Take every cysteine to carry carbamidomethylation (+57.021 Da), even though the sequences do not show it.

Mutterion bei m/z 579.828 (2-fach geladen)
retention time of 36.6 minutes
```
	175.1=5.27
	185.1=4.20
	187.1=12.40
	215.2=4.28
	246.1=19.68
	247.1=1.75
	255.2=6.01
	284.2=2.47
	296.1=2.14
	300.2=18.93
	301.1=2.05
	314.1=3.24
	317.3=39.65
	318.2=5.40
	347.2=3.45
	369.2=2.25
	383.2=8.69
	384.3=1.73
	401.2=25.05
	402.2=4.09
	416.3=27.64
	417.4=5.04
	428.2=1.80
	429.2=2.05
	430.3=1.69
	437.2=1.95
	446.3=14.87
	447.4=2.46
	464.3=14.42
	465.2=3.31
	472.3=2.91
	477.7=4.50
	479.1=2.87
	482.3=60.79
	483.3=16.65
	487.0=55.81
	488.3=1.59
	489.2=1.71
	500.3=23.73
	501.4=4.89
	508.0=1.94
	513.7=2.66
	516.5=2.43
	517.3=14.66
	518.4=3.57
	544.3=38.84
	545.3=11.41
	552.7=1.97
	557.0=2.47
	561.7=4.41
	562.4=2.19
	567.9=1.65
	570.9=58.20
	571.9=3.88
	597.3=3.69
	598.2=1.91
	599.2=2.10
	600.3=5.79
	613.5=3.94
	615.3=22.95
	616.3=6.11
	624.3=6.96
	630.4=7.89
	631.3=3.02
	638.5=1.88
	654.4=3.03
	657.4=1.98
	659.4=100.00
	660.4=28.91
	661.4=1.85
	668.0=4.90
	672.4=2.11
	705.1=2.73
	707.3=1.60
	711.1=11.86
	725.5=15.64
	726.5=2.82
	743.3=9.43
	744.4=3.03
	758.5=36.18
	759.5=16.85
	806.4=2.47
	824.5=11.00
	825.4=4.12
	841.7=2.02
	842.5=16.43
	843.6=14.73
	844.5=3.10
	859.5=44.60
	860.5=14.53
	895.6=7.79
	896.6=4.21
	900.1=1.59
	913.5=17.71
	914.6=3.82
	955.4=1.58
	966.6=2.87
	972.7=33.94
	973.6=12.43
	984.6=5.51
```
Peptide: SVLTVDGAVAAR (very high)
Formula: C49H87N15O17; Monoisotopic mass: 1157.6404 Da; Explained intensity: 79%; Backbone bonds with an ion: 10 of 11; Measured neutral mass: 1157.641 Da; Residues whose order the peaks leave open: S1-V2
Identified fragments: 175.1 [y1]; 187.1 [b2]; 246.1 [y2]; 300.2 [b3 or y3-NH3]; 317.3 [y3]; 383.2 [b4-H2O]; 384.3 [b4-H2O isotope]; 401.2 [b4]; 402.2 [b4 isotope]; 416.3 [y4]; 417.4 [y4 isotope]; 472.3 [a5]; 482.3 [b5-H2O]; 483.3 [b5-H2O isotope]; 487.0 [y10++]; 500.3 [b5]; 501.4 [b5 isotope]; 544.3 [y6]; 545.3 [y6 isotope]; 570.9 [p-H2O++]; 597.3 [b6-H2O]; 598.2 [b6-H2O isotope]; 615.3 [b6]; 616.3 [b6 isotope]; 654.4 [b7-H2O]; 659.4 [y7]; 660.4 [y7 isotope]; 672.4 [b7]; 725.5 [b8-H2O]; 726.5 [b8-H2O isotope]; 743.3 [b8]; 744.4 [b8 isotope]; 758.5 [y8]; 759.5 [y8 isotope]; 824.5 [b9-H2O]; 825.4 [b9-H2O isotope]; 842.5 [b9]; 859.5 [y9]; 860.5 [y9 isotope]; 913.5 [b10]; 914.6 [b10 isotope]; 966.6 [b11-H2O]; 972.7 [y10]; 973.6 [y10 isotope]; 984.6 [b11]

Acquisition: The sample was taken from Cutibacterium granulosum DSM 20700. Cleavage enzyme: trypsin. Instrument = Orbitrap Fusion Lumos; fragmentation = CID. MS2 resolution: low (0.5 m/z tolerance).